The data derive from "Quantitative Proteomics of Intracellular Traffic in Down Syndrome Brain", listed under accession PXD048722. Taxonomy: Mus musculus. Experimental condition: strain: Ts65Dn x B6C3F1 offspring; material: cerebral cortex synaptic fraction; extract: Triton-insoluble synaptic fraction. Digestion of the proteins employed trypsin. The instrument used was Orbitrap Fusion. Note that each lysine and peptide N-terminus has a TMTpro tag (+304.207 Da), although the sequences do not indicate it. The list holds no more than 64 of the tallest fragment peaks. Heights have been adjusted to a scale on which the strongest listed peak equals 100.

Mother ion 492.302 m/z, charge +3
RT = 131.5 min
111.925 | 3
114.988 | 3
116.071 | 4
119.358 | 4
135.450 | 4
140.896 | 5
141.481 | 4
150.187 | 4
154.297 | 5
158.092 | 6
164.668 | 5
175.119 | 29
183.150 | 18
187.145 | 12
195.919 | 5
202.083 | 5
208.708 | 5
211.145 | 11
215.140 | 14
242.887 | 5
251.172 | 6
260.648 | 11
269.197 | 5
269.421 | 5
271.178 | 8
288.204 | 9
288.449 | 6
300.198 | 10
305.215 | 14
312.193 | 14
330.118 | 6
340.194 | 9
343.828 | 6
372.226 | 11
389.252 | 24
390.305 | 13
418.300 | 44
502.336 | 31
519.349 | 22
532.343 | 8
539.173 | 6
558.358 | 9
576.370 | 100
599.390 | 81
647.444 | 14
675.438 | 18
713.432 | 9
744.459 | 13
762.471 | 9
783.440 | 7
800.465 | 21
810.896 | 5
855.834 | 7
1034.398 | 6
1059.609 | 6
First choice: LTGVSNPITIR
Chance of being right: 0.99
Alternatives: none in contention
Modifications: only the fixed ones; Chemical formula: C59[13C]7H116N16[15N]2O19; Calculated mass: 1473.8840 Da; Matched intensity: 80%; Source protein: Noelin-2 (Olfm2, Q8BM13); Species: Mus musculus; Observed mass: 1473.884 Da; Order not shown by the fragments: none
Labelled peaks: y1-NH3 at 158.092; y1 at 175.119; int PI-CO at 183.150; int IT-CO at 187.145; int SN at 202.083; int PI at 211.145; int IT at 215.140; y2-NH3 at 271.178; y2 at 288.204; y5++ at 300.198; cleaved tag at 305.215; int PIT at 312.193; y3-NH3 at 372.226; y3 at 389.252; a1 at 390.305; b1 at 418.300; y4 at 502.336; b2 at 519.349; b3-H2O at 558.358; b3 at 576.370; y5 at 599.390; a4 at 647.444; b4 at 675.438; y6 at 713.432; b5-H2O at 744.459; b5 at 762.471; y7-NH3 at 783.440; y7 at 800.465